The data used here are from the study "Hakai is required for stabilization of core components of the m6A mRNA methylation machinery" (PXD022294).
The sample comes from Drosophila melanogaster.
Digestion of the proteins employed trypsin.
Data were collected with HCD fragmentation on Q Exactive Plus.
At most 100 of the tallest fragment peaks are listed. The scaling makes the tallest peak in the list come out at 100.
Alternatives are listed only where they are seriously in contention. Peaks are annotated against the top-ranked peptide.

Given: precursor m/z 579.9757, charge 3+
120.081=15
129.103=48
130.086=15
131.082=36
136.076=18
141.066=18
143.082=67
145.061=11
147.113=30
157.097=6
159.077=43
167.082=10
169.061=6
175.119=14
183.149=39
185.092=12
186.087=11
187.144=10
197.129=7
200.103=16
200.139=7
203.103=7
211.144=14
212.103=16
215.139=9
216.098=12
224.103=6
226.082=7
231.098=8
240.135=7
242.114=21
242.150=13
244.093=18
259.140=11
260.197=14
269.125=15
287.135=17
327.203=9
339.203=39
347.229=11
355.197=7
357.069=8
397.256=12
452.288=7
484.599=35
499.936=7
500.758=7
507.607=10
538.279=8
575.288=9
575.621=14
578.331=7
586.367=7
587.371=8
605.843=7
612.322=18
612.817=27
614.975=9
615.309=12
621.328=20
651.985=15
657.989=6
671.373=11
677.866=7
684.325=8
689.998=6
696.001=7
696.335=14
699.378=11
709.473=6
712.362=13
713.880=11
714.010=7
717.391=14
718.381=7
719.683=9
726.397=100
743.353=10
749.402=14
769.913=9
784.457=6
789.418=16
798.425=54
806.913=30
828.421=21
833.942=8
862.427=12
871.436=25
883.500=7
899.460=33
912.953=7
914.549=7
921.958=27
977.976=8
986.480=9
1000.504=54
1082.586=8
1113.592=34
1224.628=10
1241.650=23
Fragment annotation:
y13++: 726.40
b2: 143.08
y15++: 798.43
y9: 1000.50
y1-H2O: 129.10
int PI-CO: 183.15
int PIQ: 339.20
y10: 1113.59
y8: 899.46
y1: 147.11
y11-NH3++: 612.82
y11: 1241.65
int GSP: 242.11
y7: 828.42
y11++: 621.33
y11-H2O++: 612.32
b4: 287.14
y15-H2O++: 789.42
b3: 200.10
y1-NH3: 130.09
b4-H2O: 269.13
y2: 260.20
int PI: 211.14
y13-H2O++: 717.39
int IQ: 242.15
int QS: 216.10
int SP: 185.09
int GS: 145.06
y3: 347.23
a4: 259.14
y6: 699.38
y11-NH3: 1224.63
int LT-CO: 187.14
int SP-H2O: 167.08
int LT: 215.14
y14++: 769.91
y16++: 833.94
int GSPI: 355.20
int PIQL: 452.29
int LT-H2O: 197.13
y9++: 500.76
y12++: 677.87
int GSP-H2O: 224.10
int SP-CO: 157.10
Call: AAGSPIQLTAESHQSIK
Chance of being right: 99%
Formula: C74H124N22O26 | Calculated mass: 1736.9057 Da | Precursor mass error: -0.3 ppm | Cleavages seen: 14 of 16 | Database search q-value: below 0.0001 | Measured neutral mass: 1736.905 Da